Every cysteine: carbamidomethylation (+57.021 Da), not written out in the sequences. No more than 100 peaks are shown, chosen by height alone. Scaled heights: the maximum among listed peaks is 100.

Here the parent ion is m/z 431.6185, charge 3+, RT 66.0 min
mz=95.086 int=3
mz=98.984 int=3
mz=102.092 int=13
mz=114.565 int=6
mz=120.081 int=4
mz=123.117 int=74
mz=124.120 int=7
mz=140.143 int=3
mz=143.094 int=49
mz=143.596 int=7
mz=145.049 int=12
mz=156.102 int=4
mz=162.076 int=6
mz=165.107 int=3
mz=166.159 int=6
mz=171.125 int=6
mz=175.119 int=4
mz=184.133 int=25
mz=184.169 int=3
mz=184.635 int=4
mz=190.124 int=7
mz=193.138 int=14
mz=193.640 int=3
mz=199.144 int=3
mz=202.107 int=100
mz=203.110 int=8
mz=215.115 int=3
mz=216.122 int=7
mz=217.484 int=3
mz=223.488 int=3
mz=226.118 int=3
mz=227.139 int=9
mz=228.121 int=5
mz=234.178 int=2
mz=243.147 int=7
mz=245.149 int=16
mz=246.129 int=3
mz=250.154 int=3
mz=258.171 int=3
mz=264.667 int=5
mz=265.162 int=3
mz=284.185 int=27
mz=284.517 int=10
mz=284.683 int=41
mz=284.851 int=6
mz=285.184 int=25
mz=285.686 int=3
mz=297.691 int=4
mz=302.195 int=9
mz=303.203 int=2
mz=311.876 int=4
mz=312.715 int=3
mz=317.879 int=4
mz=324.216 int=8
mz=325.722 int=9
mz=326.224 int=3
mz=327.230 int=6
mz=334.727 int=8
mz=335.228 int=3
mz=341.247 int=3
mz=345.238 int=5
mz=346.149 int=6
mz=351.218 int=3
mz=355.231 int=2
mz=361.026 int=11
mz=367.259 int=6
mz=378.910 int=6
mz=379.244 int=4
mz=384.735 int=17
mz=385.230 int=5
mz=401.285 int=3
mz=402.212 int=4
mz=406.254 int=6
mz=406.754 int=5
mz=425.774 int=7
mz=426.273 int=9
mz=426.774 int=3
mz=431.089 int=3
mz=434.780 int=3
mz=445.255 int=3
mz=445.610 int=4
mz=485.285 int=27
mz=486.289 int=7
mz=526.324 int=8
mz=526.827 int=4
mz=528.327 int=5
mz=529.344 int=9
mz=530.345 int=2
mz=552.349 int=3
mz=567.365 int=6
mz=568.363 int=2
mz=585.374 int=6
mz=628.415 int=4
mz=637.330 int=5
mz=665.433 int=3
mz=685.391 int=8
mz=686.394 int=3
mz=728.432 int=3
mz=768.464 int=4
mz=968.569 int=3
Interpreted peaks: y1 (175.119); y3 (401.285); y4 (529.344); y5 (628.415); b5 (552.349); b6 (665.433); b6-H2O 2+ (324.216); y4 isotope (530.345)
Ranking:
* KVVPQLVQILR: fair
* VKVPQLVQILR: speculative
These differ by one swap of neighbours.
Measured neutral mass: 1291.834 Da

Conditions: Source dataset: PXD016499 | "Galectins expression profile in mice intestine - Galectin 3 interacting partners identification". Derived from Mus musculus. Sample conditions: strain: C57BL/6; material: jejunum enterocytes. Digestion enzyme: trypsin. Fragmentation mode: HCD.